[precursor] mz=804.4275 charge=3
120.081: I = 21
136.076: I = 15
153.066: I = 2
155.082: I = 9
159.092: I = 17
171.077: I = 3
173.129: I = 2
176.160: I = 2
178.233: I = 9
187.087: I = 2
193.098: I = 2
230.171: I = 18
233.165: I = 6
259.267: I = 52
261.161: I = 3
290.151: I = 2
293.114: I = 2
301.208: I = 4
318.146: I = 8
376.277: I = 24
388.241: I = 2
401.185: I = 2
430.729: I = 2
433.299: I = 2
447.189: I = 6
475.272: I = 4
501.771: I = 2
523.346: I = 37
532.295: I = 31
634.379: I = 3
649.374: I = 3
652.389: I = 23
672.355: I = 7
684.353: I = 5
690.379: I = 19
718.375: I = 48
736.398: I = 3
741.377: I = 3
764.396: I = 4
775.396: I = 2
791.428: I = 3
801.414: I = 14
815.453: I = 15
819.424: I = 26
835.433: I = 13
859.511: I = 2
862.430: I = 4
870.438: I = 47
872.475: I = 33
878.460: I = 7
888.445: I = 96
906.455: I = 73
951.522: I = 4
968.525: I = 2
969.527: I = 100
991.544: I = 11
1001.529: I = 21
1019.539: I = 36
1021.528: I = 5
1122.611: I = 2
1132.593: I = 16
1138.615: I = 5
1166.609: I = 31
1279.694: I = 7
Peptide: [TMT6plex]-ASSGWTSIFIYPGYEFK[TMT6plex]
Assignment confidence: 0.99
Next best: none in contention
Formula: C111[13C]8H169N21[15N]2O30 | Calculated mass: 2410.2615 Da | Precursor mass error: -0.3 ppm | Intensity explained: 81% | Bond coverage: 16 of 16 | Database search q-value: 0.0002 | Protein match: S-adenosylmethionine:tRNA ribosyltransferase-isomerase (queA, O32054) | Residues: 273-289 | Organism: Bacillus subtilis | Order taken from the database: none
Peak labels:
m/z 969.527: y6
m/z 888.445: b7-H2O
m/z 906.455: b7
m/z 718.375: b5
m/z 523.346: y2
m/z 1019.539: b8
m/z 872.475: y5
m/z 1166.609: b9
m/z 532.295: b4
m/z 819.424: b6
m/z 376.277: y1
m/z 652.389: y3
m/z 120.081: Imm-F
m/z 1001.529: b8-H2O
m/z 690.379: a5
m/z 230.171: tag ion
m/z 159.092: Imm-W
m/z 1132.593: y7
m/z 136.076: Imm-Y
m/z 815.453: y4
m/z 801.414: b6-H2O
m/z 991.544: a8
m/z 155.082: internal-PG
m/z 318.146: internal-YPG
m/z 878.460: a7
m/z 1279.694: b10
m/z 233.165: internal-IF-CO
m/z 447.189: internal-PGYE
m/z 1138.615: a9
m/z 475.272: b3
m/z 951.522: y6-H2O
m/z 301.208: b1
m/z 261.161: internal-IF
m/z 791.428: a6
m/z 634.379: y3-H2O
m/z 388.241: b2
m/z 293.114: internal-YE

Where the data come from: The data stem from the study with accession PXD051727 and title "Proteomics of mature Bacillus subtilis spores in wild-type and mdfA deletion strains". Species of origin: Bacillus subtilis PY79. Conditions of this sample: strain: PY79; material: mature spores; extract: high pH reversed-phase peptide fraction; fraction: 7. Peptides were generated by digestion with trypsin. Data acquired on Orbitrap Fusion.